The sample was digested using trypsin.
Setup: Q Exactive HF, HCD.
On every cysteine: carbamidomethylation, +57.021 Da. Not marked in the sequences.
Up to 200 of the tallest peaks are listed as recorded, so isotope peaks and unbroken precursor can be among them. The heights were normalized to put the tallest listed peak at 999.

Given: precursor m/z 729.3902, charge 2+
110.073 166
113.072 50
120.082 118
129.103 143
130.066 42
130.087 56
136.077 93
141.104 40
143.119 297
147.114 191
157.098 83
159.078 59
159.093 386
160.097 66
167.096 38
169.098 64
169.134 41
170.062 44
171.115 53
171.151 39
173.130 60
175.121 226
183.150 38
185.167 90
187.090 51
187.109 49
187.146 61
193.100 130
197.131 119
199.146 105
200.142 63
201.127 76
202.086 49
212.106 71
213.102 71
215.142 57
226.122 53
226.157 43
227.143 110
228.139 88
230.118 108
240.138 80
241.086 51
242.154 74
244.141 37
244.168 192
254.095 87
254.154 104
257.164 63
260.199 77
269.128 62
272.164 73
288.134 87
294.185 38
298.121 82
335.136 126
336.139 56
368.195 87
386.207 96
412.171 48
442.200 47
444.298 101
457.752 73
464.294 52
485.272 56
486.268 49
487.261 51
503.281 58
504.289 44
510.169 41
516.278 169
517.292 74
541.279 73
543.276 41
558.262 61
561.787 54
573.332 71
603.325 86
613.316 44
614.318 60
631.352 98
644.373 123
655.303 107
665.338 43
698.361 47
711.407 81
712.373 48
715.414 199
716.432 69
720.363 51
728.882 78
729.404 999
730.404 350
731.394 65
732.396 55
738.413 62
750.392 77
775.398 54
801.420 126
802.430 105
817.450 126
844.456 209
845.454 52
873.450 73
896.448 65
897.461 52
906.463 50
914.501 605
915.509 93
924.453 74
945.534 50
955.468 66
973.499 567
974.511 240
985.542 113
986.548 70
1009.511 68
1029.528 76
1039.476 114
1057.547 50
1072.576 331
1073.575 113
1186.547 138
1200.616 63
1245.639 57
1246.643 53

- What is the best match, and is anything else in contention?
  VGTQVEEAAEGVLR (0.90)

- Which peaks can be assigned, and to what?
  129.10,a2
157.10,b2
175.12,y1
240.14,b3-18
368.20,b4-18
386.21,b4
444.30,y4
485.27,b5
487.26,y9^2+
573.33,y5
614.32,b6
644.37,y6
715.41,y7
844.46,y8
845.45,y8 iso1
955.47,y9-18
973.50,y9
1072.58,y10
1073.58,y10 iso1
1200.62,y11

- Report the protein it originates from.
  E3 ubiquitin-protein ligase TRIM56 (TRIM56, Q9BRZ2), residues 251 to 264.